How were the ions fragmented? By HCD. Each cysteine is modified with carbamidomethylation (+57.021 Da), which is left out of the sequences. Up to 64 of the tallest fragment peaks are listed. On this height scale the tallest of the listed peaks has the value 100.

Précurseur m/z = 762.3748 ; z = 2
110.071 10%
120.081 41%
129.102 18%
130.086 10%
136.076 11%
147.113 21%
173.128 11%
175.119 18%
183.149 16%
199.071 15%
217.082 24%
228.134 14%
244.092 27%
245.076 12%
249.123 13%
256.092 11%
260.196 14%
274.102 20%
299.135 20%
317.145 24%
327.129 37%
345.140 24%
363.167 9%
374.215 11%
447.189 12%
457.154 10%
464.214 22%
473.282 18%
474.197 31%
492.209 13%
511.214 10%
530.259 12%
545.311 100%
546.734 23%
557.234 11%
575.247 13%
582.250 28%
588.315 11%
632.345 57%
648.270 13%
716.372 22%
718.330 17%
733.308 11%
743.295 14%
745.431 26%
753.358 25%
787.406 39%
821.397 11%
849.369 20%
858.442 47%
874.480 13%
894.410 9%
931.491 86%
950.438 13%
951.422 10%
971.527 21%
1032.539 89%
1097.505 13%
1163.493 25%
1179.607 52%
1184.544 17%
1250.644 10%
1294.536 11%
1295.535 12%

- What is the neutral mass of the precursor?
  1522.735 Da = 2 × (m/z − 1.00728).

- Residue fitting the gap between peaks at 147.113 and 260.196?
  The gap is 113.083, which matches leucine or isoleucine (L/I), residue mass 113.084.

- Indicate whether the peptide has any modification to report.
  Yes: deamidation on N2.

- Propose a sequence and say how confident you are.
  1. TN[Deamidated]GAFTGEISPGMIK (confidence 0.99)

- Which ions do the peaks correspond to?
  147.113 y1 | 260.196 y2 | 545.311 y5 | 632.345 y6 | 745.431 y7 | 931.491 y9 | 1032.539 y10 | 1179.607 y11 | 1250.644 y12 | 217.082 b2 | 274.102 b3 | 345.140 b4 | 492.209 b5 | 129.102 y1-H2O | 130.086 y1-NH3 | 374.215 y3-NH3 | 199.071 b2-H2O | 256.092 b3-H2O | 327.129 b4-H2O | 474.197 b5-H2O | 575.247 b6-H2O | 317.145 a4 | 464.214 a5 | 244.092 int. N[Deamidated]GA | 249.123 int. FT | 120.081 imm(F)
Further peaks fit a co-eluting peptide: IGGLSFETTDESLR (2+, m/z 762.88): 175.119 y1 | 228.134 b3 | 821.397 y7 | 950.438 y8 | 1097.505 y9 | 1184.544 y10